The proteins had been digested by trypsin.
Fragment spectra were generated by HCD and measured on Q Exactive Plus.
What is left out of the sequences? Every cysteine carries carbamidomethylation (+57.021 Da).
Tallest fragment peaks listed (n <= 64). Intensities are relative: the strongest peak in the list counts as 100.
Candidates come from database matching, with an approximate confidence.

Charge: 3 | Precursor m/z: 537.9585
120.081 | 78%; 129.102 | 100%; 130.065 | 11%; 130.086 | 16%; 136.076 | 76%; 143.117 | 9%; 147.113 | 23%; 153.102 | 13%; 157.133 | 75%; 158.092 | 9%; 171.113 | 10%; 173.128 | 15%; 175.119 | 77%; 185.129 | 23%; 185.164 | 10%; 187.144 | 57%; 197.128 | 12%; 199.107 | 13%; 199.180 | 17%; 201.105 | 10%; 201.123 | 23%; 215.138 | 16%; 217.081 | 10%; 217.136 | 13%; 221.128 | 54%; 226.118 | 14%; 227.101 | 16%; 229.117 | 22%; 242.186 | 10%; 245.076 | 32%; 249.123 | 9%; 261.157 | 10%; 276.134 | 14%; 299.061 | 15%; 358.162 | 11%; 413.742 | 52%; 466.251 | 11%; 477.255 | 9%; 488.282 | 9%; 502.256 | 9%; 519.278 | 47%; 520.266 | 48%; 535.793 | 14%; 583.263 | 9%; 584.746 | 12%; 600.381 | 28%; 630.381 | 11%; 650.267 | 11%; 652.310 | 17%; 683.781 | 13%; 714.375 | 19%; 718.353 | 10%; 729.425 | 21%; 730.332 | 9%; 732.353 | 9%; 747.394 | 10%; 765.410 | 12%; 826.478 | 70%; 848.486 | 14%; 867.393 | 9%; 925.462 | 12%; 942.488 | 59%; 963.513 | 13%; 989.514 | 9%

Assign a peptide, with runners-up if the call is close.
ALDEIKPLEDLNNK
ID confidence: confident

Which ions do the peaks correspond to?
147.11 = y1, 261.16 = y2, 488.28 = y4, 732.35 = y6, 942.49 = y8, 535.79 = y9²⁺, 714.38 = y12²⁺, 185.13 = b2, 129.10 = y1-H2O, 130.09 = y1-NH3, 358.16 = y6-NH3²⁺, 925.46 = y8-NH3, 157.13 = a2

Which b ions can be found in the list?
b2.

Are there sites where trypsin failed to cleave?
No, none.

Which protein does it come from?
Sodium channel protein type 2 subunit alpha (Scn2a, B1AWN6), residues 1036 to 1049.

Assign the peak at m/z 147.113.
Ion: y1. m/z: 147.113. Corresponds to the last residue (K), charge 1+.